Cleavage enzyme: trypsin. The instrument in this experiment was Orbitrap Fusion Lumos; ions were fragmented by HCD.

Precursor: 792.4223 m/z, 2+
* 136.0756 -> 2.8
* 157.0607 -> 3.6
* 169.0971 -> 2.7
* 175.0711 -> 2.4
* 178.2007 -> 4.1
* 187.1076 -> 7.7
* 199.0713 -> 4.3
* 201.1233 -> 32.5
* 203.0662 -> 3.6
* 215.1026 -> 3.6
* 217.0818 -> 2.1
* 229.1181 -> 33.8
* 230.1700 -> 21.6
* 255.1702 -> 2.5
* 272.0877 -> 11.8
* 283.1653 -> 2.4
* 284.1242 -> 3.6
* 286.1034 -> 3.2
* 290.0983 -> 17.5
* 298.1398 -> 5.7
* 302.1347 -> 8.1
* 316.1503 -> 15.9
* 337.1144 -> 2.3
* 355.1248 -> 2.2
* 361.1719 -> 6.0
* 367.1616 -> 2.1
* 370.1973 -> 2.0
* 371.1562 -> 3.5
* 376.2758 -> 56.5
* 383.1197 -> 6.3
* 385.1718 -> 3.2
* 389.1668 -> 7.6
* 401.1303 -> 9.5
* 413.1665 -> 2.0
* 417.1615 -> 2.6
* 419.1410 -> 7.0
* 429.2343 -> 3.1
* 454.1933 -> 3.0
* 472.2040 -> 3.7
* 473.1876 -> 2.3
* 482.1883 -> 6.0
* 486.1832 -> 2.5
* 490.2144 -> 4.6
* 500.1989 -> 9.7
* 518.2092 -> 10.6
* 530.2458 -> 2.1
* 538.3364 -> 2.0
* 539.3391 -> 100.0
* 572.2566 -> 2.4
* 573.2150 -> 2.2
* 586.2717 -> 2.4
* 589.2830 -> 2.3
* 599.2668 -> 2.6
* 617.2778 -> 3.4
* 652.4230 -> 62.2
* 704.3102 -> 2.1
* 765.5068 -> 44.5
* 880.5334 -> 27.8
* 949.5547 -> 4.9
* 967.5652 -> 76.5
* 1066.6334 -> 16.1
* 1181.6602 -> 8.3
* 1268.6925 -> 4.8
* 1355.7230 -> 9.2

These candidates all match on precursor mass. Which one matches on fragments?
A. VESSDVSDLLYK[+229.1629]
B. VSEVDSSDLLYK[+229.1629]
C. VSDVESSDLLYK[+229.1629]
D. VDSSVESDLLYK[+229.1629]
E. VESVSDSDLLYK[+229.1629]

Best fit: A

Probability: 99%
Annotation: 136.0756: Imm-Y, 157.0607: internal-SS-H2O, 169.0971: internal-VS-H2O, 175.0711: internal-SS, 187.1076: internal-VS, 199.0713: internal-ES-H2O, 201.1233: a2, 203.0662: internal-SD, 215.1026: internal-DV, 217.0818: internal-ES, 229.1181: b2, 230.1700: cleaved tag, 272.0877: internal-SSD-H2O, 284.1242: internal-SDV-H2O, 290.0983: internal-SSD, 298.1398: b3-H2O, 302.1347: internal-SDV, 316.1503: b3, 376.2758: y1, 385.1718: b4-H2O, 389.1668: internal-SSDV, 417.1615: internal-DVSD, 419.1410: internal-ESSD, 429.2343: internal-SDLL, 490.2144: a5, 500.1989: b5-H2O, 518.2092: b5, 539.3391: y2, 589.2830: a6, 599.2668: b6-H2O, 617.2778: b6, 652.4230: y3, 704.3102: b7, 765.5068: y4, 880.5334: y5, 949.5547: y6-H2O, 967.5652: y6, 1066.6334: y7, 1181.6602: y8, 1268.6925: y9, 1355.7230: y10